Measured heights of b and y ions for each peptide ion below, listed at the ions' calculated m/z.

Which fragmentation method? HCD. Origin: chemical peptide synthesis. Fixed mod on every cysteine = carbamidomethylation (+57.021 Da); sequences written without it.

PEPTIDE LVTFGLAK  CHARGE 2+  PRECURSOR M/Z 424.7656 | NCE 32
147.113	9	y1
213.160	23	b2
218.150	29	y2
268.166	1	y5(2+)
314.207	2	b3
318.689	1	y6(2+)
331.234	8	y3
368.224	1	y7(2+)
388.255	29	y4
518.297	1	b5
535.324	18	y5
636.372	100	y6
735.440	18	y7

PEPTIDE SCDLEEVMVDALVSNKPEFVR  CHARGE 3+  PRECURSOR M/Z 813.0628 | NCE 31
175.119	15	y1
248.070	42	b2
274.187	3	y2
363.097	100	b3
421.256	7	y3
476.181	13	b4
488.764	3	y8(2+)
538.298	7	y9(2+)
550.298	4	y4
594.840	7	y10(2+)
605.224	5	b5
630.359	12	y11(2+)
647.351	49	y5
687.872	14	y12(2+)
734.266	5	b6
737.407	20	y13(2+)
775.446	11	y6
802.927	37	y14(2+)
833.335	3	b7
852.461	26	y15(2+)
889.489	16	y7
916.982	24	y16(2+)
976.521	67	y8
981.504	32	y17(2+)
1038.046	10	y18(2+)
1075.589	47	y9
1095.559	16	y19(2+)
1188.674	21	y10
1259.711	18	y11
1374.738	33	y12
1473.806	17	y13
1604.846	12	y14

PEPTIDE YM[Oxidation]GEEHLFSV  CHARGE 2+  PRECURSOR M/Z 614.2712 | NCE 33
118.086	27	y1
205.118	100	y2
311.106	37	b2
352.187	10	y3
382.139	75	b6(2+)
438.681	27	b7(2+)
497.170	6	b4
512.216	4	b8(2+)
555.732	3	b9(2+)
602.330	18	y5
626.213	15	b5
731.372	9	y6
763.272	79	b6
876.356	34	b7
917.436	64	y8
1023.424	16	b8
1064.472	27	y9
1110.456	4	b9

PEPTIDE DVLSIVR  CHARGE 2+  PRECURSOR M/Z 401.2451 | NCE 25
175.119	3	y1
215.103	31	b2
274.187	4	y2
294.197	6	y5(2+)
328.187	3	b3
343.732	1	y6(2+)
387.271	9	y3
415.219	1	b4
474.303	54	y4
587.388	100	y5
686.456	1	y6

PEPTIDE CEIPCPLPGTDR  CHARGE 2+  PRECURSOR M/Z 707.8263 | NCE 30
175.119	4	y1
290.081	63	b2
403.165	19	b3
448.215	1	y4
458.221	4	y8(2+)
500.217	1	b4
506.748	13	y9(2+)
545.268	17	y5
563.290	4	y10(2+)
658.352	1	y6
660.248	1	b5
755.405	34	y7
757.301	1	b6
870.385	1	b7
915.435	5	y8
1012.488	100	y9
1125.572	5	y10

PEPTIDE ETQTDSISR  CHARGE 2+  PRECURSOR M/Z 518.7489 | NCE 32
175.119	16	y1
231.098	3	b2
262.151	32	y2
375.235	16	y3
462.267	58	y4
577.294	65	y5
678.342	100	y6
806.400	38	y7

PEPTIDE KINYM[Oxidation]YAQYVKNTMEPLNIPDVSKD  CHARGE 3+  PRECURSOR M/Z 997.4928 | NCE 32
242.186	7	b2
262.140	18	y2
349.172	27	y3
356.229	6	b3
448.240	15	y4
519.293	6	b4
549.295	7	y10(2+)
563.267	5	y5
660.320	100	y6
666.328	5	b5
766.882	6	b12(2+)
773.404	11	y7
817.406	6	b13(2+)
829.391	8	b6
850.930	6	y15(2+)
887.447	9	y8
900.428	10	b7
947.447	9	b15(2+)
1028.487	16	b8
1097.584	30	y10
1109.537	7	b18(2+)
1191.550	11	b9
1226.626	12	y11
1290.619	12	b10